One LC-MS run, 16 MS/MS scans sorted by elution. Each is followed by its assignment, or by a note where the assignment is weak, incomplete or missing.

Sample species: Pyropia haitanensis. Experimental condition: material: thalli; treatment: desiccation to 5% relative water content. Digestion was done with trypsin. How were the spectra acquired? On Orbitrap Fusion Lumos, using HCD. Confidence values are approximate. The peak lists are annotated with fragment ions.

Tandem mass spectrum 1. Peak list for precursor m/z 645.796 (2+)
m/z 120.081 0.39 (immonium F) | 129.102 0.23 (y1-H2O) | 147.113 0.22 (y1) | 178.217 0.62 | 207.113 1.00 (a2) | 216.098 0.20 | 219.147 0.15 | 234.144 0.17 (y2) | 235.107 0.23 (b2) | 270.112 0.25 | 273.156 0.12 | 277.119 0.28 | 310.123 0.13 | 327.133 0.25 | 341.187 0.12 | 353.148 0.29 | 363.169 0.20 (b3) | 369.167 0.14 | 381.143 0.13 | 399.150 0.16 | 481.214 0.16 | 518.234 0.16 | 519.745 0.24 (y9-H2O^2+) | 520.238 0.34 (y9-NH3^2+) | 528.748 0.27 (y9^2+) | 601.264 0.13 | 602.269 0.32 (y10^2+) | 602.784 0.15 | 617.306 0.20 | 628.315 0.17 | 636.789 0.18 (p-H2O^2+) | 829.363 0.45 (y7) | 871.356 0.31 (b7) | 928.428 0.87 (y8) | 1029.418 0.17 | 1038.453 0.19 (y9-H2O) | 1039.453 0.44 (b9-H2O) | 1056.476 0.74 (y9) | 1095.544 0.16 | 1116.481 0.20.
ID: SFQVEEEVSSK with a sodium ion in place of a proton (+21.982 Da) (unlocalised)
Certainty: 90%
From protein: Uncharacterized protein (I4F81_007518, A0ACC3C4B0)
Location: 371-381

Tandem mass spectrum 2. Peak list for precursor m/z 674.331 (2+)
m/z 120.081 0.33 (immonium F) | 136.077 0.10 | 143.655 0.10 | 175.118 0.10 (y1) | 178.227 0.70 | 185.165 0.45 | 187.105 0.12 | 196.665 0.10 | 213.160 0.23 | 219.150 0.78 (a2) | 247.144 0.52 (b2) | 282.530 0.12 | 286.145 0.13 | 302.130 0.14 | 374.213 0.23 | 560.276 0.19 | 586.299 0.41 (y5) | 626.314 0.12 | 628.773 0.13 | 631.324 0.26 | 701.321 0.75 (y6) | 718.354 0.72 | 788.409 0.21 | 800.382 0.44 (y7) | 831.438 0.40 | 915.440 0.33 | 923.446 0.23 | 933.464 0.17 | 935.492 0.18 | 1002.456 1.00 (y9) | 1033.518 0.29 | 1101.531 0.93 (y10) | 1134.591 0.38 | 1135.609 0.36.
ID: FVVSDVN[+0.9840]GEQPR
Certainty: 99%
Modified residues: deamidation on N7
Explained intensity: 45%
Cleavages seen: 6 of 11
From protein: Uncharacterized protein (I4F81_002912, A0ACC3BRV4)
Location: 187-198

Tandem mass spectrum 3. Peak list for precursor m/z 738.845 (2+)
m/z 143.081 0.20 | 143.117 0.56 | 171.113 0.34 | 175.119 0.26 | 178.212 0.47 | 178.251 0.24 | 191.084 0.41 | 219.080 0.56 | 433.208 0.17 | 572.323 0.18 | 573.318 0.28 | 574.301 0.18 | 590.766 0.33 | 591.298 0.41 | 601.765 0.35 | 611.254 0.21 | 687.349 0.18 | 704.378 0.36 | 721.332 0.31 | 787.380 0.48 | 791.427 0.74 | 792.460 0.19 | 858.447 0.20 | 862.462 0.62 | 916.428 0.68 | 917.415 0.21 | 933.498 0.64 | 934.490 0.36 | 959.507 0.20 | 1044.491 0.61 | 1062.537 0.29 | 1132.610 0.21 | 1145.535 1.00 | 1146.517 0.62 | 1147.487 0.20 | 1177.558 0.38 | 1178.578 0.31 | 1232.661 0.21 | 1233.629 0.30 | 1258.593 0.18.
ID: unidentified

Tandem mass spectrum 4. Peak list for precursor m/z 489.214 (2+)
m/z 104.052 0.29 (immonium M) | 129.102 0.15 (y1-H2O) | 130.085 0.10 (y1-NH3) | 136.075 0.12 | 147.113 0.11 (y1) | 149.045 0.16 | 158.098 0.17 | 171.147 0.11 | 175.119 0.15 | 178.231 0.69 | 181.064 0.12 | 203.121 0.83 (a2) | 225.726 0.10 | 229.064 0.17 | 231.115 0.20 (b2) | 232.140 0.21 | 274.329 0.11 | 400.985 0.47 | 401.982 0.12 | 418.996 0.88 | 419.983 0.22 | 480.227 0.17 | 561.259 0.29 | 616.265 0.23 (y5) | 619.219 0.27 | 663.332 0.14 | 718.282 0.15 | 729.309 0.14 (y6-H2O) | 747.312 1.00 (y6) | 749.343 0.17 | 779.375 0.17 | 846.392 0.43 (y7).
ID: MVMGFENK with a sodium ion in place of a proton (+21.982 Da) (unlocalised)
Certainty: 90%
From protein: Uncharacterized protein (I4F81_004371, A0ACC3BVT1)
Location: 261-268

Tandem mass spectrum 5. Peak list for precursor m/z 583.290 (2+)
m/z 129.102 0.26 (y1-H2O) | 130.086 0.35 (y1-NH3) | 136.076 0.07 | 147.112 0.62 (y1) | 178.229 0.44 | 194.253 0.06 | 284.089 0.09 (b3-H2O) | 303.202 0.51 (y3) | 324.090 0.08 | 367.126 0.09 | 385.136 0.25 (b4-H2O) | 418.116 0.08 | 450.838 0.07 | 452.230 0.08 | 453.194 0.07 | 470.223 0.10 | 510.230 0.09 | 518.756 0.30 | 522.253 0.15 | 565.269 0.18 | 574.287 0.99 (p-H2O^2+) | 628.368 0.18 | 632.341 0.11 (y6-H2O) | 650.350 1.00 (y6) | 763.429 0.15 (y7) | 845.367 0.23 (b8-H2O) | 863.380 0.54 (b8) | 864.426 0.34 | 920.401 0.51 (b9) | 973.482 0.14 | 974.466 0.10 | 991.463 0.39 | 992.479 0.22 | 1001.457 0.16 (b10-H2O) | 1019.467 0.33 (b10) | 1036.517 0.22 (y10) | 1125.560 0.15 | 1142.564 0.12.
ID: EGDTLPIDGVK, carrying a sodium ion in place of a proton (+21.982 Da) at an undetermined site
Certainty: 90%
From protein: PrxR (A0A0A7U1B7)
Location: 5-15

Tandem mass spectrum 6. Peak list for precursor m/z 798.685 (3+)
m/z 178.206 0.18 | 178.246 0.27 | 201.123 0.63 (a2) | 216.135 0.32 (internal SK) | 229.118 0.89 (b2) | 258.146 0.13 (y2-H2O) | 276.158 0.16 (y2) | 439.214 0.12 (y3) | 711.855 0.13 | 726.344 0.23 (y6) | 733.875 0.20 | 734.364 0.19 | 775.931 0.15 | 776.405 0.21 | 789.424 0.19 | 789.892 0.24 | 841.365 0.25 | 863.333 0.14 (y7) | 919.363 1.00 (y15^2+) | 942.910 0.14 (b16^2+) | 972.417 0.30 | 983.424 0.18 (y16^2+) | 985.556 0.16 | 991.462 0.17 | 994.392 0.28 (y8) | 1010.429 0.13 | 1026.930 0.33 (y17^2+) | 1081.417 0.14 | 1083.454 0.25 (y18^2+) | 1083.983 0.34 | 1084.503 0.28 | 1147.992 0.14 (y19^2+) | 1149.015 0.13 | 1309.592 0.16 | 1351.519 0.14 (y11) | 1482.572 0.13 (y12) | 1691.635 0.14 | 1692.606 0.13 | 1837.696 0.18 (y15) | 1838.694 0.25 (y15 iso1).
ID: VELSKPEEMDELMDSEAYEK with a sodium ion in place of a proton (+21.982 Da) (unlocalised)
Certainty: 90%
From protein: Uncharacterized protein (I4F81_004963, A0ACC3BXF7)
Location: 148-167

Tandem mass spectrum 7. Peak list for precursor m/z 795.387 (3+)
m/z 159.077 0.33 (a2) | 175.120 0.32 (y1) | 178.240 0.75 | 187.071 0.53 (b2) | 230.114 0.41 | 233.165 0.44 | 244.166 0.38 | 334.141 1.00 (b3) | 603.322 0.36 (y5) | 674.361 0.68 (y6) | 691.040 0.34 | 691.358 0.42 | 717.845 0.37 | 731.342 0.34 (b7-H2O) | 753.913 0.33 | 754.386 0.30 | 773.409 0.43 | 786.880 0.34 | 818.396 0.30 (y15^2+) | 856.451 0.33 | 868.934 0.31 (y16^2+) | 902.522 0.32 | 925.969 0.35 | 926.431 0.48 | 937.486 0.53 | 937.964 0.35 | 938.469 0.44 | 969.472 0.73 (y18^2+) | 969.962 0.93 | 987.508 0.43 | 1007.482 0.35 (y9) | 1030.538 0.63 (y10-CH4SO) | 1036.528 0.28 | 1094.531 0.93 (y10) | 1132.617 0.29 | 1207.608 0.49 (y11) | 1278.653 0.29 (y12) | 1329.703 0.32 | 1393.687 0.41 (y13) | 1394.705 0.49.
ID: GEFLSNTQ[+0.9840]LDALSSM[+15.9949]VAEGNKR
Certainty: 85%
Alternative assignments: none of these 15%
Modified residues: deamidation on Q8 and oxidation on M15
Explained intensity: 44%
Cleavages seen: 13 of 21

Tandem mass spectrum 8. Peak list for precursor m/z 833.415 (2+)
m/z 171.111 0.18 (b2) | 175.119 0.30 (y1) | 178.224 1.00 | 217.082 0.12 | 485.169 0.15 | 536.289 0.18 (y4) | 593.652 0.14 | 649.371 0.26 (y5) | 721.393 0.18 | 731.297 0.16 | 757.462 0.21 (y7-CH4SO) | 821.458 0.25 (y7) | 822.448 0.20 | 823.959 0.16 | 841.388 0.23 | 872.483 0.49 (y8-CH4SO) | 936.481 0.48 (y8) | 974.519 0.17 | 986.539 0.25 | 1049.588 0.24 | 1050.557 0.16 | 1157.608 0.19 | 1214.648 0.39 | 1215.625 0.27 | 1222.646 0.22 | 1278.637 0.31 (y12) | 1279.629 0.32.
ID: IGSEGGDIDTALTM[+15.9949]LR via the M+1 peak
Certainty: 90%
Modified residues: oxidation on M14
Explained intensity: 37%
Cleavages seen: 7 of 15
From protein: Uncharacterized protein (I4F81_006538, A0ACC3C123)
Location: 229-244

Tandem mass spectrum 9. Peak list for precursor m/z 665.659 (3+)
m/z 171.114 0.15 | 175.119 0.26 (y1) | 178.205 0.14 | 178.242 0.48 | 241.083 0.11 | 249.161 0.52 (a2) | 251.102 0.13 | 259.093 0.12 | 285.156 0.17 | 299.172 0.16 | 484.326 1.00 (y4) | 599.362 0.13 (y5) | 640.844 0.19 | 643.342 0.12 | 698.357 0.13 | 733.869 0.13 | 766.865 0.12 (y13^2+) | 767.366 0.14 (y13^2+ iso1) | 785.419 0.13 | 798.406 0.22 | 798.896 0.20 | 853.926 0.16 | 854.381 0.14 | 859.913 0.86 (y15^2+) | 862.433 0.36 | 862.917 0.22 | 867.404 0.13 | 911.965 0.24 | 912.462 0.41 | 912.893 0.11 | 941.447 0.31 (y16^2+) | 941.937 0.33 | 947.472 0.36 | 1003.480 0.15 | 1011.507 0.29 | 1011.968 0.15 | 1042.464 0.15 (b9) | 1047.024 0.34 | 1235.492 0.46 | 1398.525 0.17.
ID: IYSVNEANEPAWDPVLR with a sodium ion in place of a proton (+21.982 Da) (unlocalised)
Certainty: 90%

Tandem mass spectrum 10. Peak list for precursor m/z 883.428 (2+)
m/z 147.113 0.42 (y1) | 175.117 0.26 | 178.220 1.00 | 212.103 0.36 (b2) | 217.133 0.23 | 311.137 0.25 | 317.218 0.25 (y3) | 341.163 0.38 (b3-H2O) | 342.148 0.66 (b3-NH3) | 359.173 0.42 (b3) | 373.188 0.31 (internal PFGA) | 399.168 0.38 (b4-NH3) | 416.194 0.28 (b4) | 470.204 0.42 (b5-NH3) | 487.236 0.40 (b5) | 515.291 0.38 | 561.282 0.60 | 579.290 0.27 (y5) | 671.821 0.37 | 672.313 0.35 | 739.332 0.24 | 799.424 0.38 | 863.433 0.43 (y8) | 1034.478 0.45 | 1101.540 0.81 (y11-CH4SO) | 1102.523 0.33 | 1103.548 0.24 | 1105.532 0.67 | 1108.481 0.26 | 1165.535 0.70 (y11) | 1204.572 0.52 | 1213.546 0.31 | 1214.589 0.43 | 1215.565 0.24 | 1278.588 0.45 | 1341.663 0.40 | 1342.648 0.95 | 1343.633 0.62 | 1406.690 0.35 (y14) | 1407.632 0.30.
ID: NPFGALGNMGNIM[+15.9949]DAVK via the M+1 peak
Certainty: 99%
Modified residues: oxidation on M13
Explained intensity: 40%
Cleavages seen: 9 of 16
From protein: Uncharacterized protein (I4F81_001209, A0ACC3BL05)
Location: 54-70

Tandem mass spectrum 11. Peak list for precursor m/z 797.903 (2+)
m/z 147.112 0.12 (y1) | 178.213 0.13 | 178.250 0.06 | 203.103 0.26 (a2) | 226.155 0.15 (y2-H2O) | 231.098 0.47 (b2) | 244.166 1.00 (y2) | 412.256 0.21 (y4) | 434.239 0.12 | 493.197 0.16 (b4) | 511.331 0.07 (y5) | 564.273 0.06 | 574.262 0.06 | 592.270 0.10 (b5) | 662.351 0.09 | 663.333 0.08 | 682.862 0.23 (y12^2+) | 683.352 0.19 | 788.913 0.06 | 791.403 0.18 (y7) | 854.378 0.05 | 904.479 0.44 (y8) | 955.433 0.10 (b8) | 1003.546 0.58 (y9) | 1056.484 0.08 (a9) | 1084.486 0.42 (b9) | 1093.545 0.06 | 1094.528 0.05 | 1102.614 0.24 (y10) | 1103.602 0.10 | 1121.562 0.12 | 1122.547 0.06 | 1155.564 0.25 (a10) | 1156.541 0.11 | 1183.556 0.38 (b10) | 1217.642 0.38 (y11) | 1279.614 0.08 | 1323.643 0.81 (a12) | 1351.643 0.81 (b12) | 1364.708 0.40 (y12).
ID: TEFDVVLEEVPAPK and a sodium ion in place of a proton (+21.982 Da), position not fixed by the fragments
Certainty: 90%

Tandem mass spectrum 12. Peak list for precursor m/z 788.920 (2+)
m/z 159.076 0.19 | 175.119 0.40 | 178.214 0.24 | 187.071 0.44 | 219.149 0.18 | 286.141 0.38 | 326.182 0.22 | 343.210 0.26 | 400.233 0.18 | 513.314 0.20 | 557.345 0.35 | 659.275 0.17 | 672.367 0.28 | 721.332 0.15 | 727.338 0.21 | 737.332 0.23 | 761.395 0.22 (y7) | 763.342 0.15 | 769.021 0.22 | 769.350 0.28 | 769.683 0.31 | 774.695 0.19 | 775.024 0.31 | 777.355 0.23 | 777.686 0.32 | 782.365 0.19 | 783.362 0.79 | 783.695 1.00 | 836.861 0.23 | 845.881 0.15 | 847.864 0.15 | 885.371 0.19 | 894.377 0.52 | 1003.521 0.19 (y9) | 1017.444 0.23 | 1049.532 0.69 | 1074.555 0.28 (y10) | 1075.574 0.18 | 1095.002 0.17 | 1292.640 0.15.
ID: ALGM[+15.9949]LAELGDEISIK via the M+1 peak
Certainty: 55%
Alternative assignments: none of these 45%

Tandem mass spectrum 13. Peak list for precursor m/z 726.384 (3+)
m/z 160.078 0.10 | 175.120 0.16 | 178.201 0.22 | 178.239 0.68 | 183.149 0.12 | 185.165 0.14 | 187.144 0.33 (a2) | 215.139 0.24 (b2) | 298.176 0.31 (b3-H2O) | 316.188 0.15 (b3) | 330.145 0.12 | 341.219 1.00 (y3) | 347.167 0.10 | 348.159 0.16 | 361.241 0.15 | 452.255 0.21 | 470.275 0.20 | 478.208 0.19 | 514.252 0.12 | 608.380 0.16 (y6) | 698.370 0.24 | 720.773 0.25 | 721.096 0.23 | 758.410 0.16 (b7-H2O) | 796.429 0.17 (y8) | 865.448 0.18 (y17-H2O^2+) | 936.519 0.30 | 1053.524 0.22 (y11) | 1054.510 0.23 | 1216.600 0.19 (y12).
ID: TLTIPYSLAYGEAGMGPIPPK via the M+1 peak
Certainty: 90%
Modified residues: none
Explained intensity: 44%
Cleavages seen: 7 of 20
From protein: Uncharacterized protein (I4F81_009048, A0ACC3C9Q3)
Location: 164-184

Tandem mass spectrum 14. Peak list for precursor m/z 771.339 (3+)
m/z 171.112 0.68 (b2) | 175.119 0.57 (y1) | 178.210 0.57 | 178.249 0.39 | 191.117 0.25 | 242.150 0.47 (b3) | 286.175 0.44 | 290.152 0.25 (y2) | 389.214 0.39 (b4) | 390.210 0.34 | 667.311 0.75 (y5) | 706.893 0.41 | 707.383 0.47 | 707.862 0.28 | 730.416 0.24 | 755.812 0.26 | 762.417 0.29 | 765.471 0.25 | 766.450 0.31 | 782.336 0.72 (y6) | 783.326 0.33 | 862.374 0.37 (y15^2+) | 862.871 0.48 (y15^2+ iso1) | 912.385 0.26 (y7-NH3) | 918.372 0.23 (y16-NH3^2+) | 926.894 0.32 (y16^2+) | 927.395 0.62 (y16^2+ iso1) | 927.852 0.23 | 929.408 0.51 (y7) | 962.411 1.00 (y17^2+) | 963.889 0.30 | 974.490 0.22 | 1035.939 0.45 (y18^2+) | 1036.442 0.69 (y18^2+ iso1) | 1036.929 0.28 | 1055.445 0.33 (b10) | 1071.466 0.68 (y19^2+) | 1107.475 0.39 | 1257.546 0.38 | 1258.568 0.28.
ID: VAAFAEVDDDAGSLFDYDVDR with a sodium ion in place of a proton (+21.982 Da); the site is not settled
Certainty: 90%
From protein: Uncharacterized protein (I4F81_001160, A0ACC3BKR5)
Location: 69-89

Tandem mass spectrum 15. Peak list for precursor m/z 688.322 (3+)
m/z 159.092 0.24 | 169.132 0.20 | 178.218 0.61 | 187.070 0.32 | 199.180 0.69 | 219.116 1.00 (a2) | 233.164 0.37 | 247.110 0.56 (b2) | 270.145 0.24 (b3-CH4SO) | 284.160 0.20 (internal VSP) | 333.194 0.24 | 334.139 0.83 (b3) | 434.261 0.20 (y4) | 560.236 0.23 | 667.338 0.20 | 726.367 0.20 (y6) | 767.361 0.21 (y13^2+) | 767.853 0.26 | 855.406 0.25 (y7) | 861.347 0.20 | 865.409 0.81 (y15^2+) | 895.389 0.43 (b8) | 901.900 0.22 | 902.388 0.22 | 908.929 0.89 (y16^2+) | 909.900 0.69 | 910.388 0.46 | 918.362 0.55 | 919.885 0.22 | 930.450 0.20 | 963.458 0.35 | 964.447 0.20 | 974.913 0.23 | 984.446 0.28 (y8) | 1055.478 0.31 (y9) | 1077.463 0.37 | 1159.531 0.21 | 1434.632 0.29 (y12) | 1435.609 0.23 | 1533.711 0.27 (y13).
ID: M[+15.9949]VSPVVDEIAEEYESSIK with a sodium ion in place of a proton (+21.982 Da); the site is not settled
Certainty: 90%
From protein: Thioredoxin (trxA, P50254)
Location: 36-53

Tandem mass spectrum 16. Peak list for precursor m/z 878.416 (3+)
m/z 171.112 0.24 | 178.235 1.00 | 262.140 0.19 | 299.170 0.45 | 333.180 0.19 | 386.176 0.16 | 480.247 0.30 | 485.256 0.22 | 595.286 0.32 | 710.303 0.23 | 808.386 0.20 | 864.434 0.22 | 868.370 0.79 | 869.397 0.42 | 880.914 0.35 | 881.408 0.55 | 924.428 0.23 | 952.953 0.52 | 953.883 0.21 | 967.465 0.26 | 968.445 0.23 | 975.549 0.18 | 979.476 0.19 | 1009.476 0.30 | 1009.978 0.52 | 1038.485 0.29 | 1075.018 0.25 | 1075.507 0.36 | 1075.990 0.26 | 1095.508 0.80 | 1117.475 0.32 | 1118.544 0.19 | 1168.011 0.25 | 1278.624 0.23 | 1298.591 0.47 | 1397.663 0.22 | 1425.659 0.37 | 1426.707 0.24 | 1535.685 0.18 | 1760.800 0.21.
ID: not identified